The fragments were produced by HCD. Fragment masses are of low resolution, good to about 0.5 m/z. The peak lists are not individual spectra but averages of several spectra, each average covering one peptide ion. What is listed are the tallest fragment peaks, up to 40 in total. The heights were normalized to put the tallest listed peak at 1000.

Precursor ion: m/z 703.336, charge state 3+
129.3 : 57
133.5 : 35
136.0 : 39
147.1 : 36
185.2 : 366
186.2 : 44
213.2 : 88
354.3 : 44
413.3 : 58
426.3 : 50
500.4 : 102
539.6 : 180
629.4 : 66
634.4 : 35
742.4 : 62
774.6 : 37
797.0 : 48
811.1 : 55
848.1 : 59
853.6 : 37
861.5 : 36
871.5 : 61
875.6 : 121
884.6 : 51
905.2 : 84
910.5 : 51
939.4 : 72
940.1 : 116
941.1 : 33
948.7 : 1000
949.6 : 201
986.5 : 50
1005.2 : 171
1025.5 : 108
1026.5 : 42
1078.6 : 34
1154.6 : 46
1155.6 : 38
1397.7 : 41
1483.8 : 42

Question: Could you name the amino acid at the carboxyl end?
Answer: Lysine, symbol K.

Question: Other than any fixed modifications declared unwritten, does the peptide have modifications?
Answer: None.

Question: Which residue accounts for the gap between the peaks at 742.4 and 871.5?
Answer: The separation is 129.1, consistent with glutamate (E) at residue mass 129.0.

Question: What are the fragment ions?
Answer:
* 147.1 = y1
* 185.2 = a2
* 213.2 = b2
* 413.3 = y3
* 500.4 = y4
* 629.4 = y5
* 742.4 = y6
* 774.6 = y12++
* 848.1 = y13++
* 853.6 = y7-H2O
* 871.5 = y7
* 905.2 = y14++
* 939.4 = y15-H2O++
* 948.7 = y15++
* 986.5 = y8
* 1005.2 = y16++

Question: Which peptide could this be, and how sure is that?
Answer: VISNFREFEDELESHEK
Reliability: high

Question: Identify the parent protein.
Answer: Tau-cadinol synthase (TPS7, Q5GJ59), residues 344 to 360.

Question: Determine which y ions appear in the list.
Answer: y1, y3, y4, y5, y6, y7, y8, y12, y13, y14, y15 and y16.

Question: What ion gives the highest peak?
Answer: What appears at m/z 948.7 is y15++, namely the last 15 residues (SNFREFEDELESHEK), charge 2+.